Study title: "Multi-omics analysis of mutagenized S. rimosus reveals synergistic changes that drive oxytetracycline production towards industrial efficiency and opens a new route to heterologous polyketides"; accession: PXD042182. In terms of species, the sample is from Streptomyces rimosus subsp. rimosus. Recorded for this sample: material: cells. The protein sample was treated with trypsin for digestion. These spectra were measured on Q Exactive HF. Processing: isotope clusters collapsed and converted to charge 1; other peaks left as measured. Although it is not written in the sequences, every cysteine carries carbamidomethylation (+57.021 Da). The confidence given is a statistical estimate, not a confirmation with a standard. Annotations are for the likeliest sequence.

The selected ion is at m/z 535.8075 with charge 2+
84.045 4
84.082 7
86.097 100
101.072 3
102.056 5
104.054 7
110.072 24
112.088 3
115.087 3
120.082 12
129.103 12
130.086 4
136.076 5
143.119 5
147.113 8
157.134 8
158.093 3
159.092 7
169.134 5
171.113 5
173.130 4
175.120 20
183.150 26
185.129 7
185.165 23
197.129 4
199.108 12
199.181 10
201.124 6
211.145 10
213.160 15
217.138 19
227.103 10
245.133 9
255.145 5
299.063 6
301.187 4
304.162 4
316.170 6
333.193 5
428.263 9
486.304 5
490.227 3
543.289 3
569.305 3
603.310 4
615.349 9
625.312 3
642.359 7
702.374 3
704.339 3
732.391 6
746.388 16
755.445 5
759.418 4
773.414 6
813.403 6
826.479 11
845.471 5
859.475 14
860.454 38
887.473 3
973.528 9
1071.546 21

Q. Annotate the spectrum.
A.
| m/z | ion |
|---|---|
| 175.12 | y1 +R |
| 428.26 | y4 +GVP |
| 543.29 | y5 +D |
| 642.36 | y6 +V |
| 755.45 | y7 +L |
| 826.48 | y8 +A |
| 245.13 | b2 +ML |
| 316.17 | b3 +A |
| 158.09 | y1-NH3 |
| 255.15 | y2-NH3 |
| 217.14 | a2 |
| 86.10 | imm. L/I |
| 104.05 | imm. M |
| 112.09 | imm. R-NH3 |

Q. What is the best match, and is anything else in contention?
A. MLALVDGVPR, 99%

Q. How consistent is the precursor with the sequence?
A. Against the calculated m/z of 535.8050, the error is +4.7 ppm.

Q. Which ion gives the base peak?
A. m/z 86.097: imm. L/I, the immonium ion of leucine or isoleucine.